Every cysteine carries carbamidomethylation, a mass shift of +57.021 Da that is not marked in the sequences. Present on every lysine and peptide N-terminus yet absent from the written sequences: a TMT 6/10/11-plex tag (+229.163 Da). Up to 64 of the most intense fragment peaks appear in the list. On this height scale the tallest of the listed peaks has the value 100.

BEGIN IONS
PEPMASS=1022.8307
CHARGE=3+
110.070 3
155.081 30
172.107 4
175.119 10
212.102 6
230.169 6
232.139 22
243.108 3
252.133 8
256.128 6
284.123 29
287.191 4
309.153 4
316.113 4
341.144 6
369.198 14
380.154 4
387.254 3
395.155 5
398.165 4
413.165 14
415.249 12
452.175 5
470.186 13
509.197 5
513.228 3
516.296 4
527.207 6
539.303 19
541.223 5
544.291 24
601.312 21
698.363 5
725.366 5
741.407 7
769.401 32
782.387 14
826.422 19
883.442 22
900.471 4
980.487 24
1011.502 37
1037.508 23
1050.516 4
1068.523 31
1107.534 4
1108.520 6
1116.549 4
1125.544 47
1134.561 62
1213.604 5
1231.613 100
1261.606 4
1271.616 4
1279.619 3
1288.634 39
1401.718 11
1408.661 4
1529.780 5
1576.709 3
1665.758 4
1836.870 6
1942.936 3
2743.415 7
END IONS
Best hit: GQEGPAGGQGGPGEEGALGPPGPTGGEGLHGR
Probability correct: 99%
Modifications: only the fixed ones; Chemical formula: C125[13C]4H201N40[15N]O46; Monoisotopic mass: 3065.4754 Da; Error: -1.7 ppm; Share of listed intensity explained: 93%; Bond coverage: 26 of 31; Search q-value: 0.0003; Protein: Collagen IV NC1 domain-containing protein (NEMVEDRAFT_v1g148660, A7T795); Taxon: Nematostella vectensis; Observed mass: 3065.470 Da; Order not fixed by the main ion series: P12-G13, G16-A17, P23-T24, G26-E27, G28-L29
Fragment ions:
immonium H 110.070
internal-GP 155.081
y1+ 175.119
internal-GGP 212.102
intact tag 230.169
y2+ 232.139
internal-GGQ 243.108
internal-GPP 252.133
internal-GPT 256.128
internal-EGP 284.123
b1+ 287.191
internal-GPPG 309.153
internal-GEE 316.113
internal-GPGE 341.144
y3+ 369.198
a2+ 387.254
internal-PGEE 413.165
b2+ 415.249
internal-PGEEG 470.186
a3+ 516.296
y5+ 539.303
internal-PGEEGA 541.223
b3+ 544.291
b4+ 601.312
b5+ 698.363
y7+ 725.366
a6+ 741.407
b6+ 769.401
y8+ 782.387
b7+ 826.422
b8+ 883.442
y10+ 980.487
b9+ 1011.502
y11+ 1037.508
b10-H2O+ 1050.516
b10+ 1068.523
b11-H2O+ 1107.534
b11-NH3+ 1108.520
y12-H2O+ 1116.549
b11+ 1125.544
y12+ 1134.561
y13-H2O+ 1213.604
y13+ 1231.613
b13-H2O+ 1261.606
y14-NH3+ 1271.616
b13+ 1279.619
y14+ 1288.634
y15+ 1401.718
b14+ 1408.661
y17+ 1529.780
b16-H2O+ 1576.709
b17+ 1665.758

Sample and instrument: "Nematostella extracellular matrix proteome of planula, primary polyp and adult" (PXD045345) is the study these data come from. Organism: Nematostella vectensis. Digestion protease: trypsin. Instrument | Q Exactive.